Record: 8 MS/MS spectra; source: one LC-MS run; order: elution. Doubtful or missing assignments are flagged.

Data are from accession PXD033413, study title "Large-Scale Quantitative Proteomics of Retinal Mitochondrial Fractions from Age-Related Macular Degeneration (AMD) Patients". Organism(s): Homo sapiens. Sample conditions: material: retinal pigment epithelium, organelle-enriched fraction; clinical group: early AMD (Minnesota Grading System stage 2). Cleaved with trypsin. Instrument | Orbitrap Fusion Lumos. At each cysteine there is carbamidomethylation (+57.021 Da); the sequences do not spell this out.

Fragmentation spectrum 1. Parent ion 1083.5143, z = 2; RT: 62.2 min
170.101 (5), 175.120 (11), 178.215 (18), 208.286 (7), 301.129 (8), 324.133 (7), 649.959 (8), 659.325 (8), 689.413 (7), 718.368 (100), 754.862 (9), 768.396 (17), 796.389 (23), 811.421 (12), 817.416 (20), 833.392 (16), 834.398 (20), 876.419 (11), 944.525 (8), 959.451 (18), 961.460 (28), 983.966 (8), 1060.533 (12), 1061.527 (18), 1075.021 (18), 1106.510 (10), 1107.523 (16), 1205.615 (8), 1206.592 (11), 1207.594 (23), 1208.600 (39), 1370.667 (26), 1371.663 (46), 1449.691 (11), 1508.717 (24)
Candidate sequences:
1) VTSEELHYFVQN[Deamidated]HFTSAR (high, 90%)
Peak annotations:
y1	175.120
int HY	301.129
b6	659.325
y6	718.368
a7	768.396
b7	796.389
y7	833.392
b8	959.451
y8	961.460
y9	1060.533
prec-NH3(2+)	1075.021
b9	1106.510
b10	1205.615
y10	1207.594
y11	1370.667

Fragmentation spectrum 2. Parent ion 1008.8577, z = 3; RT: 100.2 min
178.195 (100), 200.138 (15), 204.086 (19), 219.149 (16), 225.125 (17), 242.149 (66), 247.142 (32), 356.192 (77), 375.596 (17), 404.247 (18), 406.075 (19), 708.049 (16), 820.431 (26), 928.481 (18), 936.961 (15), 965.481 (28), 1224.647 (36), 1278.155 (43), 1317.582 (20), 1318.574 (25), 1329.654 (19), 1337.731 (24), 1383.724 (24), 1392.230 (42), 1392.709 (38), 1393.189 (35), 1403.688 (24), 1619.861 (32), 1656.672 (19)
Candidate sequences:
1) IQNIGEQGHMALLGHSLGAYISTLDKEK as its M+1 isotope (high, 90%)
Peak annotations:
b2-NH3	225.125
b2	242.149
b3	356.192
y3	404.247
y7	820.431
y11	1224.647
y24(2+)	1278.155
y12	1337.731

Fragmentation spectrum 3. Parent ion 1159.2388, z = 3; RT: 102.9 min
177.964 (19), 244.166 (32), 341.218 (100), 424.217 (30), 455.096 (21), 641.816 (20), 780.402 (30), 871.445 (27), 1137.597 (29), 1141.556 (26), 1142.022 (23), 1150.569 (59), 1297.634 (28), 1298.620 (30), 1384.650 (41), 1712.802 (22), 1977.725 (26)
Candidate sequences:
1) NHTGSLAVANNNPTITVADSLSCPVMQNVQPPK as its M+1 isotope (low, 55%)
2) something else (low, 45%)
Peak annotations:
y2	244.166
y3	341.218
b8	780.402
y10	1137.597
y11	1297.634
y12	1384.650

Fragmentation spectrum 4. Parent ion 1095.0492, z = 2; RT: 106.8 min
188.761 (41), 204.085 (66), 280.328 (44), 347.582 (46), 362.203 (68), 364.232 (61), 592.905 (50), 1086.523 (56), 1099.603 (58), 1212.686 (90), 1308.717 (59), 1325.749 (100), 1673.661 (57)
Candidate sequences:
1) YDDNGEGIILFRPSHLTNK (low, 60%)
2) something else (low, 40%)
Peak annotations:
y3	362.203
prec-NH3(2+)	1086.523
y9	1099.603
y10	1212.686
y11-NH3	1308.717
y11	1325.749

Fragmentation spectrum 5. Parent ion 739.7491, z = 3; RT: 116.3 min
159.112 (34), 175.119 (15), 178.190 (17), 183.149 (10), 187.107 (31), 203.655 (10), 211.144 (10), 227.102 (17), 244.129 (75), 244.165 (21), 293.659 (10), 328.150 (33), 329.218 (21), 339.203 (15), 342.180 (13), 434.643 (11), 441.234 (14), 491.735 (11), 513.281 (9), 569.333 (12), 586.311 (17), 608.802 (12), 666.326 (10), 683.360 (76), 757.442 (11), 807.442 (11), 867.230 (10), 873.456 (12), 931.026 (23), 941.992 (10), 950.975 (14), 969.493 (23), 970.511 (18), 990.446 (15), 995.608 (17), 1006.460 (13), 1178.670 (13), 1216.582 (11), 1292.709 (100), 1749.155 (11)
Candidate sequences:
1) SVGLPETLKPLISAQPPQWR (high, 90%)
Peak annotations:
a2	159.112
y1	175.119
int LP-CO	183.149
b2	187.107
int LP	211.144
int PE	227.102
b3	244.129
y4(2+)	293.659
int PET	328.150
b4-H2O	339.203
y5(2+)	342.180
int LPET	441.234
int PETLK	569.333
y4	586.311
y5-NH3	666.326
y5	683.360
y16(2+)	931.026
y8	969.493
y11	1292.709

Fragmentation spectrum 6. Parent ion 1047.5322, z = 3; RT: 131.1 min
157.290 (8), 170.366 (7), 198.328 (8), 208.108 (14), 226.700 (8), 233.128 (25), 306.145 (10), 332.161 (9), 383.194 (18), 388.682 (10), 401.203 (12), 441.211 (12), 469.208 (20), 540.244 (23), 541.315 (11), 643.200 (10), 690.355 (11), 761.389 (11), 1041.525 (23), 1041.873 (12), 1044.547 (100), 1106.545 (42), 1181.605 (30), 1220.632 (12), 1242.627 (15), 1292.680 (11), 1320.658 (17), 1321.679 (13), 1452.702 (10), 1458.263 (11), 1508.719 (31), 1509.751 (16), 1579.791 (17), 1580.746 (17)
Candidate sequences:
1) QPPYAVNGLSLTTSGMDLLHPSVGYPATPR as its M+1 isotope (low, 60%)
2) something else (low, 40%)
Peak annotations:
b2-H2O	208.108
b3-NH3	306.145
int PYA	332.161
b4-NH3	469.208
b5-NH3	540.244
y5	541.315
y7	761.389
prec-NH3(3+)	1041.525
y10	1044.547
y11	1181.605
y24(2+)	1242.627

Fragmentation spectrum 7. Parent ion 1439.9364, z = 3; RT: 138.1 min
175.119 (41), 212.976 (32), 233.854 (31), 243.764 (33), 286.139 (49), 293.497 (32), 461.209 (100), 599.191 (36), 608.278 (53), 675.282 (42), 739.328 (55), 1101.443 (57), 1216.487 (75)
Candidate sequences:
1) EGVMEFLLANHPLDCPICDQGGECDLQDQSM[Oxidation]MFGNDR as its M+3 isotope (low, 50%)
2) EGVMEFLLANHPLDCPICDQGGECDLQDQSMM[Oxidation]FGNDR as its M+3 isotope (very low, 5%)
3) something else (low, 45%)
These differ only in where the modification sits.
Peak annotations (best match):
y1	175.119
b3	286.139
y4	461.209
y5	608.278
b6-H2O	675.282
y6	739.328
y9	1101.443

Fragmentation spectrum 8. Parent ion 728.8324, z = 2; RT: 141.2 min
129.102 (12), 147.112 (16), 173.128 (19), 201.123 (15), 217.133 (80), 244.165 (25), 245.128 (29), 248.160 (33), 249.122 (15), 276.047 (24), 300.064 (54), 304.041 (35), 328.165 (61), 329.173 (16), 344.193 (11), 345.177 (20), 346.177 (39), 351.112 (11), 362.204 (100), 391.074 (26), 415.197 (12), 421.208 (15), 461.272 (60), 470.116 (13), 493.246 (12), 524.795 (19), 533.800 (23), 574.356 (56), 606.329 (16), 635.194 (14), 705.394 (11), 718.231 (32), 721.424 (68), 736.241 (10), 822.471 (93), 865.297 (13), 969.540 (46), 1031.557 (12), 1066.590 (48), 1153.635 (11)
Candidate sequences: unidentified